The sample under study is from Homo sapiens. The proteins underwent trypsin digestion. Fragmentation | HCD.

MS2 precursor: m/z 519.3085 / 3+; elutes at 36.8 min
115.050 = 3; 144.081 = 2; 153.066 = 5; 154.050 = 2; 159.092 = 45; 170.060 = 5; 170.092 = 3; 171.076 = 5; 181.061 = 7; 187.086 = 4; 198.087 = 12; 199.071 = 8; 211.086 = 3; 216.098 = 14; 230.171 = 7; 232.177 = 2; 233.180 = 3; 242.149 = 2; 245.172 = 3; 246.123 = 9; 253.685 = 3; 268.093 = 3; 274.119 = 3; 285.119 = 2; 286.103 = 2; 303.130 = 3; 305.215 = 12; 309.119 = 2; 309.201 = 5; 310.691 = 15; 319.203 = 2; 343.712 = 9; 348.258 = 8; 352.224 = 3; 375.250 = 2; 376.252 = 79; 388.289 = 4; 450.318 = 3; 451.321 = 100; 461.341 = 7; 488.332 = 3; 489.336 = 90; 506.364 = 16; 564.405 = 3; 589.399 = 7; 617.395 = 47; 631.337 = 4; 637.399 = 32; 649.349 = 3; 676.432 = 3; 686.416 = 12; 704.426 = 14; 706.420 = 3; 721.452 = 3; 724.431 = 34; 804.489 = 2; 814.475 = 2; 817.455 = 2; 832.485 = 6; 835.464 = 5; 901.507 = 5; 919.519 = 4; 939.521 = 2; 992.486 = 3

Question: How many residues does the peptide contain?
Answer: Residue count: 8.

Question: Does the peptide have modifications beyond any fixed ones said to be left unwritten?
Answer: Yes, it bears a TMTpro tag on the N-terminus and a TMTpro tag on K8.

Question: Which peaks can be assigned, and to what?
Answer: 451.321 = y_1; 637.399 = y_2; 319.203 = y_2²⁺; 724.431 = y_3; 939.521 = y_5; 376.252 = b_1; 489.336 = b_2; 617.395 = b_3; 704.426 = b_4; 832.485 = b_5; 919.519 = b_6; 310.691 = y_2-NH3²⁺; 706.420 = y_3-H2O; 835.464 = y_4-NH3; 686.416 = b_4-H2O; 814.475 = b_5-H2O; 901.507 = b_6-H2O; 348.258 = a_1; 461.341 = a_2; 589.399 = a_3; 676.432 = a_4; 804.489 = a_5; 198.087 = int QS-H2O; 216.098 = int QS; 242.149 = int LQ; 246.123 = int SW-CO; 274.119 = int SW; 285.119 = int SQS-H2O; 303.130 = int SQS; 159.092 = imm W; 305.215 = whole tag

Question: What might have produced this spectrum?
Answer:
1) (tmtpro)-ALQSQSWK(tmtpro) - 0.99

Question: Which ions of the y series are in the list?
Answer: y1, y2, y3 and y5.